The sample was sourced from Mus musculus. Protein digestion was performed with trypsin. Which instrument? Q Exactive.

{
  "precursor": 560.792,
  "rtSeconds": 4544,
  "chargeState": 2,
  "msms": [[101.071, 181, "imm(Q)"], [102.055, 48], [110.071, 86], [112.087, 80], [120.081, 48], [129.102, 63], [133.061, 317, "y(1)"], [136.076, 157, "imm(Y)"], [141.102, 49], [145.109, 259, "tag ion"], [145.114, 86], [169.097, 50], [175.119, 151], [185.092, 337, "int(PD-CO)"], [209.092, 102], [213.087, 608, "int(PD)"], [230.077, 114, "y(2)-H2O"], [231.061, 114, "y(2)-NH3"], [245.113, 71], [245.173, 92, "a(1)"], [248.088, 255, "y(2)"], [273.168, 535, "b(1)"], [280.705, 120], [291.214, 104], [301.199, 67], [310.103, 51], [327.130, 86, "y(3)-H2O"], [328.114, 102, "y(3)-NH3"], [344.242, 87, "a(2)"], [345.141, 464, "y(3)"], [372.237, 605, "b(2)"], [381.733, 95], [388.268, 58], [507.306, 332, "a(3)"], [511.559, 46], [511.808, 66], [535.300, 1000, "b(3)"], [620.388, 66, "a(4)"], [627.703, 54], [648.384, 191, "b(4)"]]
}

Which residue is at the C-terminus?
Asparagine, i.e. N.

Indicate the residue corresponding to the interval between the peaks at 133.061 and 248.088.
That is a gap of 115.027, so it matches aspartate (D) (residue mass 115.027).

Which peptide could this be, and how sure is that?
1. [+144.1021]-QVYIQPDN | 99%

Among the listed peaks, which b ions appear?
b1, b2, b3 and b4.

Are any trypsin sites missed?
None.

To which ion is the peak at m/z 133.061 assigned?
That's y(1) at m/z 133.061, in other words the last residue (N), charge 1+.

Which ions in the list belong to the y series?
y1, y2 and y3.